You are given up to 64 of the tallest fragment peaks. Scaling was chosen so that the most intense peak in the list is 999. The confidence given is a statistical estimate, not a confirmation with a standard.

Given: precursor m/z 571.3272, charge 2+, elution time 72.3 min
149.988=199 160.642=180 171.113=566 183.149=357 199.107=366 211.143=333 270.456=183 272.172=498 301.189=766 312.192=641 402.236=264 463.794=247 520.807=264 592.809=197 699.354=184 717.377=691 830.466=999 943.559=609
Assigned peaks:
301.189,y3
402.236,y4
717.377,y7
830.466,y8
943.559,y9
520.807,y10++
199.107,b2
312.192,b3
699.354,y7-H2O
171.113,a2
183.149,int PL-CO
211.143,int PL
Call: TPLISLDTPGK
Match probability: 0.99
Formula: C51H88N12O17
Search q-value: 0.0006
Observed mass: 1140.640 Da
Order taken from the database: S5-D7, P9-K11

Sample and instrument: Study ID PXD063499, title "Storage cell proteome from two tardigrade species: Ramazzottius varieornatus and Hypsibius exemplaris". Species in the dataset: Ramazzottius varieornatus and Hypsibius exemplaris. Storage cells from 100 starved adults per replicate isolated in HBSS, filtered (35 µm), processed with iST kit (lysis, trypsin digestion); nanoLC C18 120 min gradient, Orbitrap Exploris 480 with FAIMS (CV -45/-60), DDA HCD. Sample conditions: material: storage cells; treatment: starved 48 h. The digesting enzyme was trypsin. Instrument = Orbitrap Exploris 480; fragmentation = HCD.